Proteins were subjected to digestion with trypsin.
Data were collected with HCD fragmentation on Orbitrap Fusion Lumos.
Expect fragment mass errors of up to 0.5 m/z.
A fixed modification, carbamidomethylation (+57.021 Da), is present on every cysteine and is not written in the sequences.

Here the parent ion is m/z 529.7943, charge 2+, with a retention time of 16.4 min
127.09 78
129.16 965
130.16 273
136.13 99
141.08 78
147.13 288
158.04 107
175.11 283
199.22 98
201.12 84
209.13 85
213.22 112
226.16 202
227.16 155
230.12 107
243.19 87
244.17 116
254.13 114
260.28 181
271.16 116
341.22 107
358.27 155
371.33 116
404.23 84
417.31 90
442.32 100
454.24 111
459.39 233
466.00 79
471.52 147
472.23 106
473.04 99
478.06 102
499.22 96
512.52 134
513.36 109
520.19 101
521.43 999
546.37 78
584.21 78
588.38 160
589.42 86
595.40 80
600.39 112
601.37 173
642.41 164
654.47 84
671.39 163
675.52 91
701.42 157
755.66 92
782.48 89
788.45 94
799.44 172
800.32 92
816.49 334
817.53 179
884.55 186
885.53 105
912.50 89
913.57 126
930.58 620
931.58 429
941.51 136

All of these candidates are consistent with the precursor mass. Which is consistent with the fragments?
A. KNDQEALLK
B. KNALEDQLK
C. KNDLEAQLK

(C)

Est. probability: 0.99
Ions assigned:
y1: 147.13
y2: 260.28
y4: 459.39
y5: 588.38
y6: 701.42
y7: 816.49
y8: 930.58
y8 2+: 466.00
b2: 243.19
b3: 358.27
b5: 600.39
b6: 671.39
b7: 799.44
b8: 912.50
y1-H2O: 129.16
y3-NH3: 371.33
y4-NH3: 442.32
b2-NH3: 226.16
b3-NH3: 341.22
b4-NH3: 454.24
b7 13C: 800.32
y7 13C: 817.53
y8 13C: 931.58